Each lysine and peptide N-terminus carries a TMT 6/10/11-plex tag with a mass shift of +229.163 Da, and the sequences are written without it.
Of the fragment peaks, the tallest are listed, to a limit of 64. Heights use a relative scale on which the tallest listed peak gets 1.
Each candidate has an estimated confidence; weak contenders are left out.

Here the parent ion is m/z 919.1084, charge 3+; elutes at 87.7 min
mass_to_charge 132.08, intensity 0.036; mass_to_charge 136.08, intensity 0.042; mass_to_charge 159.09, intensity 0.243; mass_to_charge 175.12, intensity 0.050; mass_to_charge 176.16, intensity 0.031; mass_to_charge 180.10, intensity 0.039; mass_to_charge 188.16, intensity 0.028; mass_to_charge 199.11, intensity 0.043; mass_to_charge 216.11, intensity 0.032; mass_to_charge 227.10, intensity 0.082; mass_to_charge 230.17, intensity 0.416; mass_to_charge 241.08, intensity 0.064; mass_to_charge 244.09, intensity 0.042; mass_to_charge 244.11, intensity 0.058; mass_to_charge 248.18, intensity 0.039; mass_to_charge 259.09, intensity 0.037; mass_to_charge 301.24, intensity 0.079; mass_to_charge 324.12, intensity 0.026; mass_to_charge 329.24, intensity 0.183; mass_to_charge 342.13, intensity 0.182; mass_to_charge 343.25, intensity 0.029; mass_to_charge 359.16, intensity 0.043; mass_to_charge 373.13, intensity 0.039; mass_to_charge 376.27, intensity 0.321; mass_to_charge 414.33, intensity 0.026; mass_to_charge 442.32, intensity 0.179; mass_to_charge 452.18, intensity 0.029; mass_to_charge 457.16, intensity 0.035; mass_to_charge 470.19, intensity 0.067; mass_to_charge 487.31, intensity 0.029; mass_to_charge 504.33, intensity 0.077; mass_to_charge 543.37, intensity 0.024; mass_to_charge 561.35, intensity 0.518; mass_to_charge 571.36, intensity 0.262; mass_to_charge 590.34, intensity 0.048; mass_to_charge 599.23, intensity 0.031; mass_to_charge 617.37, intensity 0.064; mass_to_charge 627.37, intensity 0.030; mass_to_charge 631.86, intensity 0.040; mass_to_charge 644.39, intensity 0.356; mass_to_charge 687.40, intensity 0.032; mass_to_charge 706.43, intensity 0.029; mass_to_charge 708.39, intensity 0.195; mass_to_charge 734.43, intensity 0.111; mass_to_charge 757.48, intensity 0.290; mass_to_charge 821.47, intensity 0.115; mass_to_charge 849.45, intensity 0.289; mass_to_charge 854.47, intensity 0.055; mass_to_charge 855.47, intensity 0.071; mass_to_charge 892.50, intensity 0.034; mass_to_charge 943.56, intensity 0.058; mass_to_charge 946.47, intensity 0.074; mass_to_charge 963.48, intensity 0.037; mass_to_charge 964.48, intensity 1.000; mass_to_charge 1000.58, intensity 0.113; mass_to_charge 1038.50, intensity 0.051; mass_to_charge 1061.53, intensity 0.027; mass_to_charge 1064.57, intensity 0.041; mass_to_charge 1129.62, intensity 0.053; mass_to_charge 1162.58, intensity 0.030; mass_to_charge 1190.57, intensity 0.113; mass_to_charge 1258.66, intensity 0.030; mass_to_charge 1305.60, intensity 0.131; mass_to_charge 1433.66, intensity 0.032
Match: VIEYDDPEDQEEGWLM[+15.9949]GQK
Reliability: firm
PTMs: oxidation on M16
Elemental formula: C115[13C]8H185N25[15N]2O42S
Matched intensity: 89%
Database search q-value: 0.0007
Protein: Amphiphysin (Amph, Q7KLE5)
Order not shown by the fragments: G13-W14
Ions assigned: 136.08 = imm Y; 159.09 = imm W; 199.11 = internal-PE-CO; 216.11 = internal-GW-CO; 227.10 = internal-PE; 230.17 = whole tag; 241.08 = internal-EE-H2O; 244.09 = internal-DQ; 244.11 = internal-GW; 259.09 = internal-EE; 301.24 = a1; 324.12 = internal-DPE-H2O; 329.24 = b1; 342.13 = internal-DPE; 373.13 = internal-EDQ; 376.27 = y1; 414.33 = a2; 442.32 = b2; 457.16 = internal-DDPE; 470.19 = internal-PEDQ; 487.31 = y2-NH3; 504.33 = y2; 543.37 = a3; 561.35 = y3; 571.36 = b3; 599.23 = internal-PEDQE; 644.39 = y4-CH4SO; 706.43 = a4; 708.39 = y4; 734.43 = b4; 757.48 = y5-CH4SO; 821.47 = y5; 849.45 = b5; 943.56 = y6-CH4SO; 946.47 = b6-H2O; 964.48 = b6; 1000.58 = y7-CH4SO; 1061.53 = b7; 1064.57 = y7; 1129.62 = y8-CH4SO; 1162.58 = a8; 1190.57 = b8; 1258.66 = y9-CH4SO; 1305.60 = b9; 1433.66 = b10

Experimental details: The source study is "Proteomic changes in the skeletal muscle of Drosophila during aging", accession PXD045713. The specimen is from Drosophila melanogaster. Sample details: run type: fraction series; strain: w1118; material: thorax (skeletal muscle), male; mixed conditions: age 1 week and 8 weeks; fraction: 7. Peptides were produced with trypsin as the protease. MS/MS on Orbitrap Fusion, fragmentation by HCD.